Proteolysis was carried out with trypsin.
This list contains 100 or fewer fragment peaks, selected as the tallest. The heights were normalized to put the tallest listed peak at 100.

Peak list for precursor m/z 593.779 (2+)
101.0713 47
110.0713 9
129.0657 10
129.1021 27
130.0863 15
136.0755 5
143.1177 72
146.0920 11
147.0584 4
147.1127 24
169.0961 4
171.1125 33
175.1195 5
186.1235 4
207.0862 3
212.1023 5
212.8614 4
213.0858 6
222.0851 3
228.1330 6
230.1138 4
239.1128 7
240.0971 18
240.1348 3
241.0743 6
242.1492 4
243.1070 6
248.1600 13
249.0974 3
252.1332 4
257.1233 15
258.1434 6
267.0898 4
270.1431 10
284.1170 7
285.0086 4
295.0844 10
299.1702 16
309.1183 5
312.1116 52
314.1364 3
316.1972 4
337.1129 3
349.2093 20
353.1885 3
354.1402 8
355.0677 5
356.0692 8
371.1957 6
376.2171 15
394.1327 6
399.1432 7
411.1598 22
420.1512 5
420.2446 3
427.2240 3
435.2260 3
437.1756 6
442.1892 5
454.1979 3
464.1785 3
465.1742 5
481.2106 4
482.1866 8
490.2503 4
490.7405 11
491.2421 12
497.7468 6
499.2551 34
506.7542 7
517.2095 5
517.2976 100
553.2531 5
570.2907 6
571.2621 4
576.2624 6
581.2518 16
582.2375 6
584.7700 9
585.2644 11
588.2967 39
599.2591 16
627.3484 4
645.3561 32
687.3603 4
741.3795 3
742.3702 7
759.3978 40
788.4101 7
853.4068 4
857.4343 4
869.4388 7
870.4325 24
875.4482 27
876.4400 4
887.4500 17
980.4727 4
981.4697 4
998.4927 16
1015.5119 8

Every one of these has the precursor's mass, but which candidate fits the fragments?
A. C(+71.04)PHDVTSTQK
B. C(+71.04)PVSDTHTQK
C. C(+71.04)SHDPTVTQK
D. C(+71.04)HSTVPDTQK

It is D, C(+71.04)HSTVPDTQK.

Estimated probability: 0.90
Fragment ions: 312.1116 [b2+]; 101.0713 [Q immonium]; 588.2967 [y5+]; 875.4482 [y8+]; 129.1021 [y1-H2O+]; 147.1127 [y1+]; 599.2591 [b5+]; 581.2518 [b5-H2O+]; 376.2171 [y3+]; 130.0863 [y1-NH3+]; 491.2421 [y4+]; 585.2644 [prec-NH3++]; 110.0713 [H immonium]; 584.7700 [prec-H2O++]; 788.4101 [y7+]; 506.7542 [y9++]; 399.1432 [b3+]; 284.1170 [a2+]; 570.2907 [y5-H2O+]; 258.1434 [y2-NH3+]; 497.7468 [y9-H2O++]; 442.1892 [internal PDTQ]; 857.4343 [y8-H2O+]; 571.2621 [a5+]; 687.3603 [y6+]; 147.0584 [a1+]; 314.1364 [internal PDT]